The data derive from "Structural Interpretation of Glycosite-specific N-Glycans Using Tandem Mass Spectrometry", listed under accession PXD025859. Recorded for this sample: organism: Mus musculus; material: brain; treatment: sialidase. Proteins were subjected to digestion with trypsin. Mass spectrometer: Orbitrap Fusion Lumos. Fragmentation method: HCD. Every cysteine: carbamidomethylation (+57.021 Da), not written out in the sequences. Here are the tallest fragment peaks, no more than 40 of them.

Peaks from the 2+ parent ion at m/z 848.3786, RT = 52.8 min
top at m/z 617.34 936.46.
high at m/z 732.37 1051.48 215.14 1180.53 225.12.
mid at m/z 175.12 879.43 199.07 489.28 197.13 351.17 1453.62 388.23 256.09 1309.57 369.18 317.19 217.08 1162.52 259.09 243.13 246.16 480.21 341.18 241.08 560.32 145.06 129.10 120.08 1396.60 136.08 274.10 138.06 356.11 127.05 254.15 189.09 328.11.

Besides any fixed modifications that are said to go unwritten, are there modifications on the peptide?
None to report.

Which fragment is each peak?
mz,ion
120.08,Imm-F
127.05,int. GS-H2O
145.06,int. GS
175.12,y1
189.09,int. SE-CO
199.07,int. SE-H2O
215.14,a2
217.08,int. SE
225.12,b2-H2O
241.08,int. EE-H2O
243.13,b2
246.16,y2
256.09,int. GSE-H2O
259.09,int. EE
274.10,int. GSE
317.19,y3
369.18,b4-H2O
388.23,y4
489.28,y5
560.32,y6
617.34,y7
732.37,y8
879.43,y9
936.46,y10
1051.48,y11
1162.52,y12-H2O
1180.53,y12
1309.57,y13
1396.60,y14
1453.62,y15

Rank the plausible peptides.
ELGSEEDGFDGATAAAR
Conf.: 0.99

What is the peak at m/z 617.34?
m/z: 617.34 | Ion: y7 | Description: the last 7 residues (GATAAAR), charge 1+

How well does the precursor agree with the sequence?
Theoretical m/z = 848.3765, thus error = +2.5 ppm.

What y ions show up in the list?
y1, y2, y3, y4, y5, y6, y7, y8, y9, y10, y11, y12, y13, y14 and y15.